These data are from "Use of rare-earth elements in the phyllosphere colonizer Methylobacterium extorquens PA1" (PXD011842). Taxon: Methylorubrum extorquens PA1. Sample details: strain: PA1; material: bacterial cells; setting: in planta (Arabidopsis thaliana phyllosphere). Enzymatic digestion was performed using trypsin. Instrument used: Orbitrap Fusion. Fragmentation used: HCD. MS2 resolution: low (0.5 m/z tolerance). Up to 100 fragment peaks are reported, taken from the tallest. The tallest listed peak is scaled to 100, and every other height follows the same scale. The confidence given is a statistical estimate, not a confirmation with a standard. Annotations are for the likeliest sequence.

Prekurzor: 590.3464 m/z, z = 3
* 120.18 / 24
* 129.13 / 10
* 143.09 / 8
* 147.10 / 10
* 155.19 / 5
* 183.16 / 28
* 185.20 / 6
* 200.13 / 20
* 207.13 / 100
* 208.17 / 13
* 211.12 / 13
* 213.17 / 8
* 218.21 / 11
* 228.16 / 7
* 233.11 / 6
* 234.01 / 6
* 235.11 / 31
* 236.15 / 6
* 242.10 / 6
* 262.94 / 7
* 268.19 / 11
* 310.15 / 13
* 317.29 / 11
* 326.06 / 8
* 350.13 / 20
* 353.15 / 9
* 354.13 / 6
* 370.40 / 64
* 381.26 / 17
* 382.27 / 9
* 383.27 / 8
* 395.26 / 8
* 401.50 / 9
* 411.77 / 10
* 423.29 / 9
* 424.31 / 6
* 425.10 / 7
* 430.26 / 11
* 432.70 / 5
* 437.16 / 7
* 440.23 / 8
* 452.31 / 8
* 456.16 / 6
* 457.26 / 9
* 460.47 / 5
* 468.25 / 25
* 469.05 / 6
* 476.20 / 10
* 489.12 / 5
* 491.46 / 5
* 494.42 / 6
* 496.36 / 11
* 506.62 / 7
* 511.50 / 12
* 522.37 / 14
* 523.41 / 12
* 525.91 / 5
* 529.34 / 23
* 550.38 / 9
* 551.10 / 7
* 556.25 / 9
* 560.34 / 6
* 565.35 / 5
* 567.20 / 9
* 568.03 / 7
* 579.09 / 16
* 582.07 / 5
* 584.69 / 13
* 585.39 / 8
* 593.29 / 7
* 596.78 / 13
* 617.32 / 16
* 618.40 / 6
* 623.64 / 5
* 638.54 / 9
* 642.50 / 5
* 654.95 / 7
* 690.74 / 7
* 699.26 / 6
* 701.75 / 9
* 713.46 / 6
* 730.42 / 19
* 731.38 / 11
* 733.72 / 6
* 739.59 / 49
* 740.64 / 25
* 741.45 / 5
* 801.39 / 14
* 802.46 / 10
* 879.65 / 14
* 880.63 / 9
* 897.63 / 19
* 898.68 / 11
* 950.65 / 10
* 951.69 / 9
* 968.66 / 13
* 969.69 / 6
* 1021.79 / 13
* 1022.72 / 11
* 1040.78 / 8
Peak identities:
| m/z | ion |
|---|---|
| 120.18 | immonium F |
| 129.13 | y1-H2O |
| 147.10 | y1 |
| 200.13 | y2-H2O |
| 207.13 | a2 |
| 218.21 | y2 |
| 235.11 | b2 |
| 317.29 | y3 |
| 350.13 | b3 |
| 370.40 | y7++ |
| 430.26 | y4 |
| 529.34 | y5 |
| 560.34 | b5 |
| 584.69 | prec-H2O+++ |
| 617.32 | b6 |
| 618.40 | b6 13C |
| 642.50 | y6 |
| 730.42 | b7 |
| 731.38 | b7 13C |
| 739.59 | y7 |
| 740.64 | y7 13C |
| 801.39 | b8 |
| 897.63 | y9 |
| 898.68 | y9 13C |
| 968.66 | y10 |
| 969.69 | y10 13C |
Putative IDs: {"SFDPIGLAAGTPIVIVAK": "99%"}
PTMs: none
Calculated monoisotopic mass: 1768.0135 Da
Error: +2.2 ppm
Share of listed intensity explained: 46%
Cleavages seen: 14 of 17
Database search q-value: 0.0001
Stretches of unproven order: S1-F2, P4-I5, G10-T11